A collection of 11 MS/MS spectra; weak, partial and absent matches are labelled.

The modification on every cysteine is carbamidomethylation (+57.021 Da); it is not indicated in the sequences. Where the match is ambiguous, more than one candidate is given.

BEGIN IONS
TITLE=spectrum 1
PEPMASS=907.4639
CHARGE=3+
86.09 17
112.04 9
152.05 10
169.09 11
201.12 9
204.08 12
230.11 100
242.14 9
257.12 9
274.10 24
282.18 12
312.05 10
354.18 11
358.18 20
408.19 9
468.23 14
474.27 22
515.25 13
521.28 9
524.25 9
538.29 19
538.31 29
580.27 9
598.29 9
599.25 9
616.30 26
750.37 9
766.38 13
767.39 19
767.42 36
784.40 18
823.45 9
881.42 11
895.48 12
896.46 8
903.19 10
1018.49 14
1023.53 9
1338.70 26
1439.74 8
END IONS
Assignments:
- 230.11: y2
- 358.18: y3
- 767.42: y7
- 895.48: y8
- 1023.53: y9
- 274.10: b3
- 515.25: b5
- 616.30: b6
- 784.40: b8
- 881.42: b9
- 468.23: y4-18
- 750.37: y7-17
- 598.29: b6-18
- 766.38: b8-18
- 354.18: internal-QQP
- 538.31: internal-PAIQQ
Call: SADIQTPAPAANTSISATQQPAIQQPN
Est. probability: 90%
Calculated mass: 2719.3413 Da
Matched intensity: 55%
Taxon: Escherichia coli

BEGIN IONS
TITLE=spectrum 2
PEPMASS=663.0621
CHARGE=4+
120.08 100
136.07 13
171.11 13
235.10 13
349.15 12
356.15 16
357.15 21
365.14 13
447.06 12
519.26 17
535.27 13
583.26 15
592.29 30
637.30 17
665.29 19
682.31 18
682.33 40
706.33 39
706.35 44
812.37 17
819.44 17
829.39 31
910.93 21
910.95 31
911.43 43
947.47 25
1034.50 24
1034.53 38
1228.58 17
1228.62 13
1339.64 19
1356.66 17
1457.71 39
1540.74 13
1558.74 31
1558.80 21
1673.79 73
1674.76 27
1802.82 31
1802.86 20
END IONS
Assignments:
- 535.27: y4
- 592.29: y5
- 706.33: y6
- 947.47: y8
- 1034.50: y9
- 1228.58: y11
- 1356.66: y12
- 1457.71: y13
- 1558.74: y14
- 1673.79: y15
- 910.93: y16(2+)
- 171.11: b2
- 519.26: b5
- 682.33: b6
- 829.39: b7
- 1339.64: y12-17
- 1540.74: y14-18
- 1802.82: y16-18
- 665.29: b6-17
- 812.37: b7-17
- 349.15: internal-FSN
- 365.14: internal-SNY
- 120.08: imm. F
- 136.07: imm. Y
- 911.43: y16(2+) 13C
Call: VAFSNYFFDTTQGHSQINGCTVR
Est. probability: 99%
Calculated mass: 2648.2078 Da
Matched intensity: 69%
Taxon: Escherichia coli

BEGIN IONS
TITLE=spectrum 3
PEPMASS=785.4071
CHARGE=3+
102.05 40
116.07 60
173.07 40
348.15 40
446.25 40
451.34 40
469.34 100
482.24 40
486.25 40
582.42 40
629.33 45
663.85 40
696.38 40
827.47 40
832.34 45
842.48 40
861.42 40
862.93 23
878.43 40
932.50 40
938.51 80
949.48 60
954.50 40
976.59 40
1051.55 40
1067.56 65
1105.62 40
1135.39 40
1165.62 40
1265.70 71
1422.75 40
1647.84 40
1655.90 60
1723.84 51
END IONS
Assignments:
- 696.38: y6
- 938.51: y8
- 1067.56: y9
- 1265.70: y11
- 954.50: y19(2+)
- 348.15: b3
Call: (me2)-DGFVIAGGGGMVVVEELEHALAR
Est. probability: 30%

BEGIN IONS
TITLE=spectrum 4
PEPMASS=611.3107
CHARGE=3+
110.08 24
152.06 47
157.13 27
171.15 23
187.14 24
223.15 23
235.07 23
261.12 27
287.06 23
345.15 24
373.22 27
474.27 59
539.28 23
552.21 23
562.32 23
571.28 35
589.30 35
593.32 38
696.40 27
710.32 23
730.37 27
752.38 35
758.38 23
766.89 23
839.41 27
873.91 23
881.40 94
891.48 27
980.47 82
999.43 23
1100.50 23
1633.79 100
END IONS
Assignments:
- 373.22: y3
- 474.27: y4
- 589.30: y5
- 881.40: y7
- 980.47: y8
- 710.32: y12(2+)
- 1633.79: y14
- 730.37: b13(2+)
- 571.28: y5-18
- 1100.50: y9-17
Call: (me2)-GITINTSHVEYDTPTR
Est. probability: 40%

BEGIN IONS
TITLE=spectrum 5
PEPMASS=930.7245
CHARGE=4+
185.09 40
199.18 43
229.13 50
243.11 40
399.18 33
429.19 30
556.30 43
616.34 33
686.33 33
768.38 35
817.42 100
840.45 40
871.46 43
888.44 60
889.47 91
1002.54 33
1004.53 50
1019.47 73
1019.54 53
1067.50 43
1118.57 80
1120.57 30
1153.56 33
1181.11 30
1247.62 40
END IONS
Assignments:
- 616.34: y5
- 817.42: y7
- 888.44: y8
- 1118.57: y10
- 1247.62: y11
- 1120.57: b10
Call: LNPGEAMFLFAETPHAYLQGVALEVMANSDNVLR picked at isotope +2
Est. probability: 55%

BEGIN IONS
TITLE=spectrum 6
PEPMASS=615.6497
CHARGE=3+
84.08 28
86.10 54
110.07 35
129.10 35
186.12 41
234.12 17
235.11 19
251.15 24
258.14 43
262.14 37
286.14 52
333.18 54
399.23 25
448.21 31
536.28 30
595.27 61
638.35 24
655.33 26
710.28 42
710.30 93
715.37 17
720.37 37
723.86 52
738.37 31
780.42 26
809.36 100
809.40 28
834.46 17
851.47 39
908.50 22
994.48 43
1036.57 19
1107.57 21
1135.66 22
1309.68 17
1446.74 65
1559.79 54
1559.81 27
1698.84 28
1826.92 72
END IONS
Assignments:
- 262.14: y2
- 333.18: y3
- 448.21: y4
- 595.27: y5
- 710.30: y6
- 809.36: y7
- 994.48: y9
- 1107.57: y10
- 1309.68: y12
- 655.33: y12(2+)
- 1446.74: y13
- 723.86: y13(2+)
- 1559.81: y14
- 780.42: y14(2+)
- 286.14: b3
- 399.23: b4
- 536.28: b5
- 738.37: b7
- 851.47: b8
- 908.50: b9
- 1036.57: b10
- 1135.66: b11
- 1698.84: b16
- 129.10: y1-18
- 720.37: b7-18
- 258.14: a3
- 186.12: internal-GK
- 251.15: internal-IH
- 84.08: imm. K-17
- 86.10: imm. L/I
- 110.07: imm. H
Call: N(deam)GIIHTTIGKVDFDADK
Est. probability: 95%
Calculated mass: 1843.9316 Da
Matched intensity: 81%
Taxon: Escherichia coli

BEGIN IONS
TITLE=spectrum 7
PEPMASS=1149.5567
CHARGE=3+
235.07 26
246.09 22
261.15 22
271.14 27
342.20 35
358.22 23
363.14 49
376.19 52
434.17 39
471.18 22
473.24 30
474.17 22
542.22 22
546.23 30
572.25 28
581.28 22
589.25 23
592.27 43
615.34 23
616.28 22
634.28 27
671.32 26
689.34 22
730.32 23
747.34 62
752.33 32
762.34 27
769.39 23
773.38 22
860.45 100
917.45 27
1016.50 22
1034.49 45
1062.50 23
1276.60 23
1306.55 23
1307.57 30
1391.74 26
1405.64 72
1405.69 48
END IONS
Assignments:
- 752.33: y7
- 747.34: b7
- 860.45: b8
- 1062.50: b10
- 1306.55: b12
- 1405.64: b13
- 271.14: y3-18
- 1016.50: y11-64
- 730.32: b7-17
- 342.20: internal-LLD
- 363.14: internal-QSM(ox)
- 434.17: internal-SM(ox)QA
Call: SGMNPFLLDSEDVFIDLLTDSGTGAVTQSM(ox)QAA
Est. probability: 60%

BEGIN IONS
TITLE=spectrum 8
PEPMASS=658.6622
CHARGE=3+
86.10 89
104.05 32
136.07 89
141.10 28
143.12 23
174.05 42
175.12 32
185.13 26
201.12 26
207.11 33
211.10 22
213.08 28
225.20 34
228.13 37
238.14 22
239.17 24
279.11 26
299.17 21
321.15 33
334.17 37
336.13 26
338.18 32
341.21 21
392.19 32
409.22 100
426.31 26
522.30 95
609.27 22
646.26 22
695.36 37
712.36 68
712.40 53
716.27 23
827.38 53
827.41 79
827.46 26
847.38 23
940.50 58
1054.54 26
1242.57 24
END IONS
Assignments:
- 175.12: y1
- 338.18: y2
- 409.22: y3
- 522.30: y4
- 827.41: y6
- 940.50: y7
- 1054.54: y8
- 185.13: b2
- 321.15: y2-17
- 392.19: y3-17
- 695.36: y5-17
- 228.13: internal-NL
- 86.10: imm. L/I
Call: LAVGLYDGMNLDW(kyn)LAYR
Est. probability: 90%
Calculated mass: 1972.9717 Da
Matched intensity: 44%
Taxon: Escherichia coli

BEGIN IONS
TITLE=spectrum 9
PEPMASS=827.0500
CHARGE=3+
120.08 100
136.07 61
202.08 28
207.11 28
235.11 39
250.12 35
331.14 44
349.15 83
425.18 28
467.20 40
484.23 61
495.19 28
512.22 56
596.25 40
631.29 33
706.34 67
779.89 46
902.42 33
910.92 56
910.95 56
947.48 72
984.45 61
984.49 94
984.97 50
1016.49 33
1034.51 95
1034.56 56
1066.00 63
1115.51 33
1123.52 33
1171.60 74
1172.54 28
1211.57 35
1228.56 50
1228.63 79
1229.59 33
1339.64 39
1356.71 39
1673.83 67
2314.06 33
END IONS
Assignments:
- 706.34: y6
- 947.48: y8
- 1034.51: y9
- 1228.56: y11
- 779.89: y14(2+)
- 910.92: y16(2+)
- 984.45: y17(2+)
- 1066.00: y18(2+)
- 235.11: b2
- 349.15: b3
- 512.22: b4
- 1016.49: y9-18
- 1211.57: y11-17
- 1339.64: y12-17
- 902.42: y16-17(2+)
- 2314.06: y20-18
- 331.14: b3-18
- 495.19: b4-17
- 207.11: a2
- 202.08: internal-SN
- 120.08: imm. F
Call: FSNYFFDTTQGHSQINGCTVR
Est. probability: 90%
Calculated mass: 2478.1023 Da
Matched intensity: 54%
Taxon: Escherichia coli

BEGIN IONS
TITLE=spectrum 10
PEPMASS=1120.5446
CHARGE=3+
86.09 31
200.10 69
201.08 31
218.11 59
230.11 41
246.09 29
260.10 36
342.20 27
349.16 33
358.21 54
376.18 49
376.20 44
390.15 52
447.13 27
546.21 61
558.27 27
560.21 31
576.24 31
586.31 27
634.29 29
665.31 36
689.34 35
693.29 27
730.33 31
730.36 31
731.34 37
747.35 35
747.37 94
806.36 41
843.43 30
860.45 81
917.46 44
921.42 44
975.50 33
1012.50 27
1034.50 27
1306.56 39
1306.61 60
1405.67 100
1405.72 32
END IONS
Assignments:
- 349.16: y3
- 390.15: b4
- 747.35: b7
- 860.45: b8
- 1306.56: b12
- 730.33: b7-17
Call: SGMNPFLLDSEDVFIDLLTDSGTGAVTQSMQA
Est. probability: 60%

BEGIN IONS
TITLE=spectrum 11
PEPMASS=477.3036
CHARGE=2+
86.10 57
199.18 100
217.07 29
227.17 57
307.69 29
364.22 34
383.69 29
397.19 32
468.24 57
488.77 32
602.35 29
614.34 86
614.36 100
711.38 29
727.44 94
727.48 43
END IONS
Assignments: no assignments
Call: unknown

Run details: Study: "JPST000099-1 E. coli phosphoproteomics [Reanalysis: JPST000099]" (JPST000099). The analysed material came from Escherichia coli. The peptides come from proteins digested with trypsin. These spectra were measured on TripleTOF 5600.